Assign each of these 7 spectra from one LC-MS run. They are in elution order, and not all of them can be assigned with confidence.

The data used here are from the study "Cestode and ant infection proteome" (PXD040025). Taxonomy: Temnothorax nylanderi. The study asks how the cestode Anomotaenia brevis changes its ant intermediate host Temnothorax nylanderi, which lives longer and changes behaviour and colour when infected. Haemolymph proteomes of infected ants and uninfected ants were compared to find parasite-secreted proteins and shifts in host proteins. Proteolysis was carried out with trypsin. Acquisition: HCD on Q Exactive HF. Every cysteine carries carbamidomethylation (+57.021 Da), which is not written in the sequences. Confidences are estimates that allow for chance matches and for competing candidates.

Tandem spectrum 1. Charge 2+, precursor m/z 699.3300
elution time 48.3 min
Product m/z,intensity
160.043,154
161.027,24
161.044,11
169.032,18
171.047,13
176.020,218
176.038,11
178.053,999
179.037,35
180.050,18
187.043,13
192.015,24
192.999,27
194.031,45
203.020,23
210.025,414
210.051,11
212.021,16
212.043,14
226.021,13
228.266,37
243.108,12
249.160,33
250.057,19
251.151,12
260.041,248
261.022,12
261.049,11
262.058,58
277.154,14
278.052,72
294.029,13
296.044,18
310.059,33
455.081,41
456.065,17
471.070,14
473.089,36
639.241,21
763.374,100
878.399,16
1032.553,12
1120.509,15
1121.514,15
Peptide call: YLNQDPEFSQR at M+1
Confidence: 35%
Fragment ions: 763.374 -> y6, 878.399 -> y7, 1120.509 -> y9, 277.154 -> b2, 249.160 -> a2, 1121.514 -> y9 isotope

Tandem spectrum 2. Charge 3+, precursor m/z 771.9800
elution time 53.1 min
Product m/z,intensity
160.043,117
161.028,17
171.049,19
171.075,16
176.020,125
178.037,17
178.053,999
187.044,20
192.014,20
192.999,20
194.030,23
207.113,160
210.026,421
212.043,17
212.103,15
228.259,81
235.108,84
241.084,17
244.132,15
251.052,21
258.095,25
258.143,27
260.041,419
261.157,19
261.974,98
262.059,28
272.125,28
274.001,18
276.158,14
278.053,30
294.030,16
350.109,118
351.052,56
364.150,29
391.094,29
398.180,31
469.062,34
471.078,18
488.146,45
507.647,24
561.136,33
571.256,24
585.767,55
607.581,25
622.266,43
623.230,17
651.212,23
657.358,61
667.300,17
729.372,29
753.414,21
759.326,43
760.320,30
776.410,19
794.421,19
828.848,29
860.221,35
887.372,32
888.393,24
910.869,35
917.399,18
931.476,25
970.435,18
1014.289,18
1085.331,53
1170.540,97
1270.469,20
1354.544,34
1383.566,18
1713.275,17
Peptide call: SFEEPCDDYPSVQHACESR at M+1
Confidence: 90%
Fragment ions: 622.266 -> y5, 759.326 -> y6, 887.372 -> y7, 1170.540 -> y10, 585.767 -> y10++, 667.300 -> y11++, 910.869 -> y15++, 235.108 -> b2, 364.150 -> b3, 207.113 -> a2

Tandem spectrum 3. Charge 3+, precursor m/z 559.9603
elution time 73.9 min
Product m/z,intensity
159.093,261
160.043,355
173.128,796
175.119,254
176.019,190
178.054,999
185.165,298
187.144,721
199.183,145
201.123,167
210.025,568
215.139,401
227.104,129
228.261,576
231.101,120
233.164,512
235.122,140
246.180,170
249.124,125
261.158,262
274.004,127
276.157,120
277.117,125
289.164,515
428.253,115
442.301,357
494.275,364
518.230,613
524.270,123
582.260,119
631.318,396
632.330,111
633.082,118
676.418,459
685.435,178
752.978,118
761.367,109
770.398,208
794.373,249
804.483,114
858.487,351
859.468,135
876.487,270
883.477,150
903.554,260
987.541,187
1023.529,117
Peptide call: GLNKLEDLYLNDNR at M+1
Confidence: 90%
Fragment ions: 175.119 -> y1, 289.164 -> y2, 518.230 -> y4, 631.318 -> y5, 794.373 -> y6, 770.398 -> b7, 883.477 -> b8

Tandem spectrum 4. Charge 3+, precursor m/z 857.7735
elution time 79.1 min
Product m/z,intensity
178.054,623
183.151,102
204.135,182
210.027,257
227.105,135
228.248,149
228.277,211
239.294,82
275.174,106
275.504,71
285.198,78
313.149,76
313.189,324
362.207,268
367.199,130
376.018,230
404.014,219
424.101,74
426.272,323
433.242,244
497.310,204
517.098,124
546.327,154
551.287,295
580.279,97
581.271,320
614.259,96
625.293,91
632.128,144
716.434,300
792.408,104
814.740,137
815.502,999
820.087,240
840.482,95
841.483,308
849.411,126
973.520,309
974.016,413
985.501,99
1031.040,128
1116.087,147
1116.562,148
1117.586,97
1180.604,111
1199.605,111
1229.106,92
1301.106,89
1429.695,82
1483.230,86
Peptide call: LPEGNNPFLRPVVGGSSGPGSPSYGK at M+1
Confidence: 90%
Fragment ions: 204.135 -> y2, 367.199 -> y3, 551.287 -> y5, 849.411 -> y9, 973.520 -> y20++, 1180.604 -> y24++, 1229.106 -> y25++, 625.293 -> b6, 183.151 -> a2, 974.016 -> y20++ isotope

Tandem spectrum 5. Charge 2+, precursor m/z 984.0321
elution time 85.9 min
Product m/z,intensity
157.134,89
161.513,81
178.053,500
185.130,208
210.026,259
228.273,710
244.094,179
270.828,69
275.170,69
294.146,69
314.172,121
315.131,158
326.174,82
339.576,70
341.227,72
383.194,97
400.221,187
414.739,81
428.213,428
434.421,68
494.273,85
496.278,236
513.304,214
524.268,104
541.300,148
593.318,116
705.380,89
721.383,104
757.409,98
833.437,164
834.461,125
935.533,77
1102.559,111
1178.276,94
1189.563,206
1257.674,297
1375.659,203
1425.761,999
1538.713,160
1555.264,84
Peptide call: LAENIPAPEVVQITSEQK at M+1
Confidence: 90%
Fragment ions: 275.170 -> y2, 705.380 -> y6, 833.437 -> y7, 1257.674 -> y11, 1425.761 -> y13, 185.130 -> b2, 314.172 -> b3, 428.213 -> b4, 541.300 -> b5, 524.268 -> b5-NH3, 157.134 -> a2, 400.221 -> a4, 513.304 -> a5, 315.131 -> int AEN, 326.174 -> int PEV

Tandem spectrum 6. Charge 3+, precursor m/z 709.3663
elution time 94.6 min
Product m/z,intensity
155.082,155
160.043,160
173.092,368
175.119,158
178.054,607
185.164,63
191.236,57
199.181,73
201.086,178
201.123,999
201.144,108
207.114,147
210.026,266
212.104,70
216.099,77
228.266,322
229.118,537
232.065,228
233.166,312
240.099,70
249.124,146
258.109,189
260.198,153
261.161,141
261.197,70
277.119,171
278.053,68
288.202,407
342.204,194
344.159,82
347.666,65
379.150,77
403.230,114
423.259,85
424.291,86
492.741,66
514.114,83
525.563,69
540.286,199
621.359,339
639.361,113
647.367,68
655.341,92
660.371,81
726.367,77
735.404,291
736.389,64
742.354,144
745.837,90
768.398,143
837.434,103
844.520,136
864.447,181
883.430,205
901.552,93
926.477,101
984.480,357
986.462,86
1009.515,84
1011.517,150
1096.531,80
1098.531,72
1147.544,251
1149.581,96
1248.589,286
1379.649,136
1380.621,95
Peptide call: AEGIFHSLATSFENPTYIK at M+1
Confidence: 90%
Fragment ions: 260.198 -> y2, 423.259 -> y3, 621.359 -> y5, 735.404 -> y6, 864.447 -> y7, 1011.517 -> y8, 1098.531 -> y9, 201.086 -> b2, 258.109 -> b3, 742.354 -> b7, 926.477 -> b9, 240.099 -> b3-H2O, 837.434 -> b8-H2O, 1009.515 -> b10-H2O, 1096.531 -> b11-H2O, 173.092 -> a2

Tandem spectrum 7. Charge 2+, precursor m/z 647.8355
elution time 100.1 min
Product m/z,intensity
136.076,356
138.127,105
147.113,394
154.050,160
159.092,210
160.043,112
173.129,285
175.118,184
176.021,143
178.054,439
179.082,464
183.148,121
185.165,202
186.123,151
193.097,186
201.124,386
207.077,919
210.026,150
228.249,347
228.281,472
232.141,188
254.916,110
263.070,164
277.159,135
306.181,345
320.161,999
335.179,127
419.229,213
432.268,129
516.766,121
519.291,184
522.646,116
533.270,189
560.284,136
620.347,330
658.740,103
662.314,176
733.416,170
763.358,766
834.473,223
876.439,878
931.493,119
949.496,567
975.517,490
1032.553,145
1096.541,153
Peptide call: (+43.01)-YLVLTETAEGR
Confidence: 85%
Fragment ions: 175.118 -> y1, 232.141 -> y2, 533.270 -> y5, 662.314 -> y6, 763.358 -> y7, 876.439 -> y8, 975.517 -> y9, 207.077 -> b1, 320.161 -> b2, 419.229 -> b3, 179.082 -> a1, 136.076 -> immonium Y